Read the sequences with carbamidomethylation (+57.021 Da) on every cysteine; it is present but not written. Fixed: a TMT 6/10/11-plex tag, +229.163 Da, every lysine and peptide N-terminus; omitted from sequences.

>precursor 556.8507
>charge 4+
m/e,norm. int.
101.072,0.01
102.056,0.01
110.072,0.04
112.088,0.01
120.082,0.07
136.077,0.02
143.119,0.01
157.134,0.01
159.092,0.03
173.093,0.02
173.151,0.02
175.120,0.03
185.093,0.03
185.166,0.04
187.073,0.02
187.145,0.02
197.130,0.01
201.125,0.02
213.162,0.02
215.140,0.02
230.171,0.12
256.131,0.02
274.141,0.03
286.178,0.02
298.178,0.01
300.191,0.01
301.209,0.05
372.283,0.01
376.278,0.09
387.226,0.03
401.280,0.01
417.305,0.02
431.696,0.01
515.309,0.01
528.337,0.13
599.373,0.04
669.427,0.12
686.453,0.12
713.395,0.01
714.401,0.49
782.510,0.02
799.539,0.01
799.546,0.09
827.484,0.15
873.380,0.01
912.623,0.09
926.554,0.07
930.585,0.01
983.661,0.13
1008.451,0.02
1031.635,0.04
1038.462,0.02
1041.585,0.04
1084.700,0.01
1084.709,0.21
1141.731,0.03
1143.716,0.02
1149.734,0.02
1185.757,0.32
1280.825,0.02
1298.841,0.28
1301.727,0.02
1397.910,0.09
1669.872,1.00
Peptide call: AVQADIVITTALIPGRK, probability 99%
Mods: only the fixed ones
Formula: C95[13C]8H180N24[15N]2O27
Bond coverage: 13 of 16
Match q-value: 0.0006
What each peak is:
| m/z | ion |
|---|---|
| 376.278 | y1 |
| 686.453 | y4 |
| 799.539 | y5 |
| 912.623 | y6 |
| 983.661 | y7 |
| 1084.700 | y8 |
| 1185.757 | y9 |
| 1298.841 | y10 |
| 1397.910 | y11 |
| 301.209 | b1 |
| 528.337 | b3 |
| 599.373 | b4 |
| 714.401 | b5 |
| 827.484 | b6 |
| 926.554 | b7 |
| 669.427 | y4-NH3 |
| 782.510 | y5-NH3 |
| 1280.825 | y10-H2O |
| 372.283 | a2 |
| 173.093 | int(TA) |
| 185.166 | int(IV-CO) |
| 187.073 | int(AD) |
| 187.145 | int(IT-CO) |
| 197.130 | int(IT-H2O) |
| 213.162 | int(IV) |
| 215.140 | int(IT) |
| 256.131 | int(TTA-H2O) |
| 274.141 | int(TTA) |
| 286.178 | int(TAL) |
| 387.226 | int(ITTA) |
| 101.072 | imm Q |
| 112.088 | imm R-NH3 |
| 230.171 | cleaved tag |

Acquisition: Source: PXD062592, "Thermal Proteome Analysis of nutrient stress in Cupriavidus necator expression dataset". The sample material stems from Cupriavidus necator H16. Sample details: strain: H16; material: cells. Proteolysis: trypsin. Data acquired on Q Exactive. Processing: isotope clusters collapsed and converted to charge 1; other peaks left as measured.